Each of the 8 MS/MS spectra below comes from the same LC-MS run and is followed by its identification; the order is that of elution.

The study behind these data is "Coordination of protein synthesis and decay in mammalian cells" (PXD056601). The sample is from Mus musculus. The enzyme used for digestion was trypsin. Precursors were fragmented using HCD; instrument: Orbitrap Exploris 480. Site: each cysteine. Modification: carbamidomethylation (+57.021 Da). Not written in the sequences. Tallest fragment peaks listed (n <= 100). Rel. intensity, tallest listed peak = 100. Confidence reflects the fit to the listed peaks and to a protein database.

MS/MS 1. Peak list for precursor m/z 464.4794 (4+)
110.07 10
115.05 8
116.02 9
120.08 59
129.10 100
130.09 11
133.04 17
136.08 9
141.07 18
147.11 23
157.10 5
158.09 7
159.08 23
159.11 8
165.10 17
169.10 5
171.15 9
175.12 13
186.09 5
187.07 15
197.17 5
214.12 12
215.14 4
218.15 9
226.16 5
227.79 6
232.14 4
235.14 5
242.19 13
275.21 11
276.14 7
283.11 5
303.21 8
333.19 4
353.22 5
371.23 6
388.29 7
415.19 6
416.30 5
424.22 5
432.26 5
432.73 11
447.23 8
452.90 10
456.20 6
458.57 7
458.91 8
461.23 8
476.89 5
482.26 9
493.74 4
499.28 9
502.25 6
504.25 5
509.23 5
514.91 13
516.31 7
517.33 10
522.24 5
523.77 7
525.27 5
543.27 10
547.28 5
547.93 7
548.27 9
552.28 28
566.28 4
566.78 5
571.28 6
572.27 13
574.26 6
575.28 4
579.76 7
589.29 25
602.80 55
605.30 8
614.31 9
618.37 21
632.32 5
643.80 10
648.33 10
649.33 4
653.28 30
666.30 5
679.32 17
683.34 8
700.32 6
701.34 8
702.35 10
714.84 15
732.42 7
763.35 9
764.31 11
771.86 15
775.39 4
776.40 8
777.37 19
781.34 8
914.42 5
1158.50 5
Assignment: GGVVNAAKDEHETDEKR
Match confidence: almost certain
Could also be: none close
Precursor mass error: +0.9 ppm | Species: Mus musculus | Order not fixed by the main ion series: none
Fragment assignments: 110.07 (imm H), 115.05 (b2), 158.09 (y1-NH3), 175.12 (y1), 214.12 (b3), 303.21 (y2), 432.26 (y3), 476.89 (y12+++), 514.91 (y13+++), 522.24 (y8++), 547.28 (y4), 547.93 (y14+++), 548.27 (y14+++ 13C), 579.76 (y9++), 643.80 (y10++), 648.33 (y5), 679.32 (y11++), 714.84 (y12++), 763.35 (y13-NH3++), 771.86 (y13++), 777.37 (y6), 914.42 (y7), 1158.50 (y9)
Probable second peptide in the scan: KLEQCNTELKK/3 at m/z 464.25, with 147.11 (y1), 242.19 (b2), 275.21 (y2), 371.23 (b3), 388.29 (y3), 499.28 (b4), 732.42 (y6)

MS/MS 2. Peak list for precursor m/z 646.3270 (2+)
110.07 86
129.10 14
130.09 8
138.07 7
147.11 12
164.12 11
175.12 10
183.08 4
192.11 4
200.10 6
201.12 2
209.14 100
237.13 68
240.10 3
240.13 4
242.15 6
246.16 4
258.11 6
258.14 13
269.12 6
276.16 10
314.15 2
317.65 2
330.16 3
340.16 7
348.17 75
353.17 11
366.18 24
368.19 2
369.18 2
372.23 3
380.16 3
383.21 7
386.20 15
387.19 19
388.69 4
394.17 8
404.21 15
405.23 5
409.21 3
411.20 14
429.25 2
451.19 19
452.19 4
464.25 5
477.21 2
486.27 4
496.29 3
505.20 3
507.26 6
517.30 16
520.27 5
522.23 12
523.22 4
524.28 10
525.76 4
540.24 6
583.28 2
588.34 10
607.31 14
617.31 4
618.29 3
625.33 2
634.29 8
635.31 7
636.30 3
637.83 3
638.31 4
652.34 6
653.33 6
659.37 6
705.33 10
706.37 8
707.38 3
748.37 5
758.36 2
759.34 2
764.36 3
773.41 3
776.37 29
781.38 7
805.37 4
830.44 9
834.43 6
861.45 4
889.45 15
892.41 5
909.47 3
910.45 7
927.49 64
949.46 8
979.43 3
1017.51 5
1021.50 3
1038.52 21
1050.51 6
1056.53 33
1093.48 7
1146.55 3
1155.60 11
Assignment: AGLTDQVSHHAR
Match confidence: almost certain
Could also be: none close
Precursor mass error: -2.7 ppm | Species: Mus musculus | Order not fixed by the main ion series: A1-L3
Fragment assignments: 110.07 (imm H), 175.12 (y1), 242.15 (b3), 246.16 (y2), 383.21 (y3), 409.21 (y7-NH3++), 520.27 (y4), 525.76 (y9++), 607.31 (y5), 706.37 (y6), 834.43 (y7), 892.41 (b9-NH3), 949.46 (y8), 1050.51 (y9)
Probable second peptide in the scan: AQNSSGMMGGPQK/2 at m/z 646.79, with 147.11 (y1), 200.10 (b2), 314.15 (b3), 486.27 (y5), 617.31 (y6), 805.37 (y8), 979.43 (y10), 1093.48 (y11)

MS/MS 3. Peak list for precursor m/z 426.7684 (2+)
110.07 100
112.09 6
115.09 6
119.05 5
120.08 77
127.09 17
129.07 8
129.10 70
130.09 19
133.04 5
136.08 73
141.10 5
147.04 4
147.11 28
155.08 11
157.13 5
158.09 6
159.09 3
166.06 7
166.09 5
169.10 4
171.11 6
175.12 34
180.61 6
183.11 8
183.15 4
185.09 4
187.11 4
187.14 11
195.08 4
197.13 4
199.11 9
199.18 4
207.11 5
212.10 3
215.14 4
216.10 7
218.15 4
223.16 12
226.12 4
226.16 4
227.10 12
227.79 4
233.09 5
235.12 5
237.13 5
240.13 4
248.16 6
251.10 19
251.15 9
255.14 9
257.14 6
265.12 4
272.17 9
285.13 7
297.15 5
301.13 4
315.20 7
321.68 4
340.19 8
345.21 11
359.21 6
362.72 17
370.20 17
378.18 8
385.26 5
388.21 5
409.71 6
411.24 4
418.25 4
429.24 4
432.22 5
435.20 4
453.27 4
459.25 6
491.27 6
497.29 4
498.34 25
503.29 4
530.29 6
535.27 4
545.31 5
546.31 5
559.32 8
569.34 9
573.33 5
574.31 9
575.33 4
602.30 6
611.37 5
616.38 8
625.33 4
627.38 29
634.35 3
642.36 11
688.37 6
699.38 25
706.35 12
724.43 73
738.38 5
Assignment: KPEIIPR
Match confidence: almost certain
Could also be: none close
Precursor mass error: -0.8 ppm | Species: Mus musculus | Order not fixed by the main ion series: none
Fragment assignments: 112.09 (imm R-NH3), 158.09 (y1-NH3), 175.12 (y1), 226.16 (b2), 255.14 (y2-NH3), 272.17 (y2), 362.72 (y6++), 385.26 (y3), 418.25 (precursor-NH3++), 498.34 (y4), 627.38 (y5), 724.43 (y6)

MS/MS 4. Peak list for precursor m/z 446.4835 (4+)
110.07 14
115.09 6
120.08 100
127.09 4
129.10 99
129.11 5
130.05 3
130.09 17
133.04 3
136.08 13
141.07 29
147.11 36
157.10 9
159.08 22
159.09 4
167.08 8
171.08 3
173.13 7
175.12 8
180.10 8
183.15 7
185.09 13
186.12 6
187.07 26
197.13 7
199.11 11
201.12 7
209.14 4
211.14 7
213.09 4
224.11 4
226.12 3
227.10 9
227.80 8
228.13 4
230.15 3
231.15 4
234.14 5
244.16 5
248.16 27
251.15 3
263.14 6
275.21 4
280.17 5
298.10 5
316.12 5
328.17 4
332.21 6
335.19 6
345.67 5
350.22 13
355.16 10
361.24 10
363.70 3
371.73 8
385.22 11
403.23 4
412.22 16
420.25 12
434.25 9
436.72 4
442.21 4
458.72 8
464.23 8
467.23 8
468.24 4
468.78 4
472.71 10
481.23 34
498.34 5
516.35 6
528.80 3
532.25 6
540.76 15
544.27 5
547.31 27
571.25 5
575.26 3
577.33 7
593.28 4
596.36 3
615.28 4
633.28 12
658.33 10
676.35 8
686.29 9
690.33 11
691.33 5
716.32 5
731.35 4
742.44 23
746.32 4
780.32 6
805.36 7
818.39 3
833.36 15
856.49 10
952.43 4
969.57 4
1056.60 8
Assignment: DKDGKPLLPEPEETSK
Match confidence: almost certain
Could also be: none close
Precursor mass error: +0.1 ppm | Species: Mus musculus | Order not fixed by the main ion series: D1-K5, P6-L8, P9-E10
Fragment assignments: 129.10 (y1-H2O), 130.09 (y1-NH3), 147.11 (y1), 171.08 (b3-H2O++), 224.11 (y4-NH3++), 226.12 (b2-H2O), 227.10 (b2-NH3), 234.14 (y2), 335.19 (y3), 345.67 (y6++), 434.25 (b8++), 458.72 (y8++), 464.23 (y4), 544.27 (b5), 593.28 (y5), 690.33 (y6)
Probable second peptide in the scan: ADPSLNPEQLKK/3 at m/z 447.24, with 187.07 (b2), 275.21 (y2), 516.35 (y4), 742.44 (y6), 856.49 (y7), 969.57 (y8)

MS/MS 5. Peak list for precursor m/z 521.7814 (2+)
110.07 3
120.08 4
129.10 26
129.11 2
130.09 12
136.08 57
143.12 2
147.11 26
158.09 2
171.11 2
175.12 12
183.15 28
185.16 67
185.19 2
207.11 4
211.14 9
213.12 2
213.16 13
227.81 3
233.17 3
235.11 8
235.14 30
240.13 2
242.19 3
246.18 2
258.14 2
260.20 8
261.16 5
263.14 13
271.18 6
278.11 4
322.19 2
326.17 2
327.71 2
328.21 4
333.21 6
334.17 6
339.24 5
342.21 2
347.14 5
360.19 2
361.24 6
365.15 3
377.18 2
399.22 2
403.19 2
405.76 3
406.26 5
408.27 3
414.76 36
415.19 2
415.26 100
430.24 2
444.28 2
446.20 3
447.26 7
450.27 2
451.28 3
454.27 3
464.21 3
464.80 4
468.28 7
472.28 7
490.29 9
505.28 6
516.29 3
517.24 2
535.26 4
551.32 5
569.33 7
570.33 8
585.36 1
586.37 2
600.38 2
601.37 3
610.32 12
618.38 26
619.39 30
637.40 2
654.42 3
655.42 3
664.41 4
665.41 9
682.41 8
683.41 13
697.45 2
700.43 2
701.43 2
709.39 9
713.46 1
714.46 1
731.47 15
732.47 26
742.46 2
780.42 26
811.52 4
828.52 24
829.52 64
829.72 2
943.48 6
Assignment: VYAVYNSVK
Match confidence: almost certain
Could also be: none close
Precursor mass error: -1.2 ppm | Species: Mus musculus | Order not fixed by the main ion series: none
Fragment assignments: 129.10 (y1-H2O), 130.09 (y1-NH3), 136.08 (imm Y), 147.11 (y1), 235.14 (a2), 246.18 (y2), 263.14 (b2), 333.21 (y3), 334.17 (b3), 347.14 (int YNS-H2O), 365.15 (int YNS), 377.18 (int VYN), 447.26 (y4), 464.21 (int VYNS), 610.32 (y5), 709.39 (y6), 780.42 (y7), 943.48 (y8)

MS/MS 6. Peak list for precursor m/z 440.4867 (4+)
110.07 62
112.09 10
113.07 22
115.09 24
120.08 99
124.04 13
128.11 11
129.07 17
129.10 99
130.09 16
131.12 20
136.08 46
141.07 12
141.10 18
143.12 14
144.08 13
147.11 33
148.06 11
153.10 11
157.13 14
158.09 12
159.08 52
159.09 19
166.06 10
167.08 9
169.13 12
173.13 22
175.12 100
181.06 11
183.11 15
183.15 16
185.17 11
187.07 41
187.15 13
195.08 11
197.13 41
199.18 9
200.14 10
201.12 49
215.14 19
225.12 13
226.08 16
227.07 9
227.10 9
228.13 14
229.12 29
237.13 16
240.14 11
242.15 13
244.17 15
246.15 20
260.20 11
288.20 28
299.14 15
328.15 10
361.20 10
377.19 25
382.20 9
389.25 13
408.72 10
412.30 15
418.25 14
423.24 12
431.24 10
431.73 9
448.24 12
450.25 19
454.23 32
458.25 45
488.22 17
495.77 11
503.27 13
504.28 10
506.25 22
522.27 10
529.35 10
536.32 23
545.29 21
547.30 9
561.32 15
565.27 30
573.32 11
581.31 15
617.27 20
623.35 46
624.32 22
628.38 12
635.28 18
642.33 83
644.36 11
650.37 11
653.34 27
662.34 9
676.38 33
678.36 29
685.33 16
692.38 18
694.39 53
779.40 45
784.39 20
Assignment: VEELKGHNPLPSPWR
Match confidence: almost certain
Could also be: none close
Precursor mass error: -2.0 ppm | Species: Mus musculus | Order not fixed by the main ion series: V1-E2, E3-N8, P9-L10
Fragment assignments: 110.07 (imm H), 112.09 (imm R-NH3), 158.09 (y1-NH3), 159.09 (imm W), 175.12 (y1), 201.12 (a2), 229.12 (b2), 361.20 (y2), 454.23 (b8++), 458.25 (y3), 545.29 (y4), 624.32 (y5-H2O), 642.33 (y5), 692.38 (y12-H2O++), 784.39 (b14-NH3++)

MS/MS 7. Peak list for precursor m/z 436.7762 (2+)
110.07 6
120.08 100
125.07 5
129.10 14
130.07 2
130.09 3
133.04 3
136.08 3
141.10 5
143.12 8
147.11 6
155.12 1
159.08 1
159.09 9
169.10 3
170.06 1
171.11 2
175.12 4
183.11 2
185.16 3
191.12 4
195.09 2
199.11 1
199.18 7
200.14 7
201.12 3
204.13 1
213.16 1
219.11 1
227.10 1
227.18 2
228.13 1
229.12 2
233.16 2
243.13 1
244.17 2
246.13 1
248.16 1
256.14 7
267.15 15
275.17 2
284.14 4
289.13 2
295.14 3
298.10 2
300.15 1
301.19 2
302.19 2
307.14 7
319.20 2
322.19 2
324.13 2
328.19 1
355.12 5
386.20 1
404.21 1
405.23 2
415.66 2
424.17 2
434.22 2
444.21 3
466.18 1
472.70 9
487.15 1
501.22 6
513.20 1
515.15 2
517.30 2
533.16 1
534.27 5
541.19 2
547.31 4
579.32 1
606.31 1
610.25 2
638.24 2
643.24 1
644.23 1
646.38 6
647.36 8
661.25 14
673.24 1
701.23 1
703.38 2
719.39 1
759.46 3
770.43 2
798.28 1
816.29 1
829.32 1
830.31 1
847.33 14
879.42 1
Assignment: LLVLDATK
Match confidence: highly likely
Could also be: none close
Precursor mass error: -0.0 ppm | Order not fixed by the main ion series: none
Fragment assignments: 129.10 (y1-H2O), 130.09 (y1-NH3), 147.11 (y1), 199.18 (a2), 227.18 (b2), 248.16 (y2), 301.19 (y3-H2O), 319.20 (y3), 434.22 (y4), 547.31 (y5), 646.38 (y6), 759.46 (y7)

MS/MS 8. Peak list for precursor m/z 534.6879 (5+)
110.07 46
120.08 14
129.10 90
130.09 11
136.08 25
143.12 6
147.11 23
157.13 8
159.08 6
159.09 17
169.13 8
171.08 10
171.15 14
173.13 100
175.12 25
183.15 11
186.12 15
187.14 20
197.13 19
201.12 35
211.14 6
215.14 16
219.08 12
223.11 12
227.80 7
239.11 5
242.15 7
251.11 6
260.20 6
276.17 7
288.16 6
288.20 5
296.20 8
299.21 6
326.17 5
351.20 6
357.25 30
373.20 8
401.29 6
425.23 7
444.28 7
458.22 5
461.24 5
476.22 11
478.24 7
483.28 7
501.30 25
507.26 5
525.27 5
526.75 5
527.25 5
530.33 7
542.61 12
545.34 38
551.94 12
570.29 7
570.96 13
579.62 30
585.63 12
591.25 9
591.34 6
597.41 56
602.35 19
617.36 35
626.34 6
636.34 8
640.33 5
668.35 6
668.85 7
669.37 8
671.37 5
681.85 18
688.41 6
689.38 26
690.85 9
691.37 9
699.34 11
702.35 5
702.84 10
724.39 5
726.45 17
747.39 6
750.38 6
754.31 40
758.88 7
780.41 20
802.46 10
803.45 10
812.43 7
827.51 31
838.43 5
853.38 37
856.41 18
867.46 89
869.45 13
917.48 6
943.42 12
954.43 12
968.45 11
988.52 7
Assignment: DMKPVETHNLHTLHTILSTGSPLK
Match confidence: almost certain
Could also be: none close
Precursor mass error: +0.9 ppm | Species: Mus musculus | Order not fixed by the main ion series: D1-T12
Fragment assignments: 110.07 (imm H), 129.10 (y1-H2O), 130.09 (y1-NH3), 147.11 (y1), 219.08 (a2), 242.15 (y5-H2O++), 260.20 (y2), 357.25 (y3), 444.28 (y4), 501.30 (y5), 551.94 (b14+++), 585.63 (b15+++), 602.35 (y6), 671.37 (y7-H2O), 689.38 (y7), 702.35 (b12++), 750.38 (b13-NH3++), 758.88 (b13++), 802.46 (y8)
Probable second peptide in the scan: SLSYSEILR/2 at m/z 534.29, with 175.12 (y1), 201.12 (b2), 288.16 (b3), 288.20 (y2), 401.29 (y3), 530.33 (y4), 617.36 (y5), 867.46 (y7)